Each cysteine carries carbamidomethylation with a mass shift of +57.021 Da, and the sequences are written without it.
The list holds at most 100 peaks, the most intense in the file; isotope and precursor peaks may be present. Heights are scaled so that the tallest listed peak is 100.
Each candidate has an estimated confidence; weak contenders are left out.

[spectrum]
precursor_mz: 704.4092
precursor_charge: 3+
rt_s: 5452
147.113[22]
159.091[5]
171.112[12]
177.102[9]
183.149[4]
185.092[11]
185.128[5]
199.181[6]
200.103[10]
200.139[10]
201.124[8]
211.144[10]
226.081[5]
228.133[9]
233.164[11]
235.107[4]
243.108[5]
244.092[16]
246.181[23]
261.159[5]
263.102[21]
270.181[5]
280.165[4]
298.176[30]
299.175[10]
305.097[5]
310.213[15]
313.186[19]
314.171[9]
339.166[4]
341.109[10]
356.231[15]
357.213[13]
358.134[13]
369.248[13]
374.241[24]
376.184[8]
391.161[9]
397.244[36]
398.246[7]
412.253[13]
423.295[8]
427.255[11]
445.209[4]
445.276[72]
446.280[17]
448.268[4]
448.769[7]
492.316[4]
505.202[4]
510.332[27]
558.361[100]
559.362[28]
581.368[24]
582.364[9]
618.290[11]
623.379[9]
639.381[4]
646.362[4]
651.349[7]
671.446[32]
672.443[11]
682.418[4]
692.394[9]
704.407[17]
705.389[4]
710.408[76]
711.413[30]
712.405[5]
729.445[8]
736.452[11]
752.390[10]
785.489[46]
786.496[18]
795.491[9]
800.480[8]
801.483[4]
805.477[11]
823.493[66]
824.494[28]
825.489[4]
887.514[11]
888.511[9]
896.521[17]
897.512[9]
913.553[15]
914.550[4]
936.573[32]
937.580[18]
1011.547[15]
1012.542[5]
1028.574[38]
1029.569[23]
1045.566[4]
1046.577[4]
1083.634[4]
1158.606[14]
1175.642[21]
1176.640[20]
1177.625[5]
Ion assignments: 147.113 y1 +K, 246.181 y2 +V, 374.241 y3 +Q, 445.276 y4 +A, 558.361 y5 +L, 671.446 y6 +I, 785.489 y7 +N, 913.553 y8 +Q, 1028.574 y9 +D, 1175.642 y10 +F, 185.092 b2 +SP, 298.176 b3 +L, 397.244 b4 +V, 510.332 b5 +L, 581.368 b6 +A, 710.408 b7 +E, 823.493 b8 +L, 936.573 b9 +L, 1083.634 b10 +F, 356.231 y3-H2O, 357.213 y3-NH3, 896.521 y8-NH3, 448.769 y8-NH3^2, 1011.547 y9-NH3, 1158.606 y10-NH3, 280.165 b3-H2O, 492.316 b5-H2O, 692.394 b7-H2O, 805.477 b8-H2O, 270.181 a3, 369.248 a4, 682.418 a7, 704.407 prec^3, 183.149 int(PL-CO), 185.128 int(LA), 200.103 int(AQ), 200.139 int(NI-CO), 211.144 int(PL), 228.133 int(NI), 233.164 int(LF-CO), 235.107 int(FD-CO), 243.108 int(QN), 244.092 int(DQ), 261.159 int(LF), 263.102 int(FD), 310.213 int(PLV), 313.186 int(LAQ), 314.171 int(LAE), 358.134 int(DQN), 376.184 int(LFD), 391.161 int(FDQ), 412.253 int(NILA), 423.295 int(PLVL), 427.255 int(LAEL), 505.202 int(FDQN), 623.379 int(PLVLAE), 398.246 b4 iso1, 446.280 y4 iso1, 559.362 y5 iso1, 711.413 b7 iso1, 786.496 y7 iso1, 824.494 b8 iso1, 914.550 y8 iso1, 937.580 b9 iso1, 1012.542 y9-NH3 iso1, 1029.569 y9 iso1, 1176.640 y10 iso1
Candidates, best first:
  SPLVLAELLFDQNILAQVK - 0.99
Formula: C98H163N23O28
Monoisotopic mass: 2110.2038 Da
Error: +0.9 ppm
Share of listed intensity explained: 84%
Cleavages seen: 17 of 18
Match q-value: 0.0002
Source protein: Eukaryotic translation initiation factor 5 (PSYICH_LOCUS3989, A0A9P0G539)
Protein positions: 280-298
Species: Psylliodes chrysocephalus
Observed mass: 2110.206 Da
Order taken from the database: S1-P2

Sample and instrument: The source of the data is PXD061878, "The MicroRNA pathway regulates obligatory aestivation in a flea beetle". The biological material was derived from Psylliodes chrysocephalus. Recorded for this sample: material: whole body, adult females (pool of 4). The proteins underwent trypsin digestion. Instrument: Q Exactive, HCD.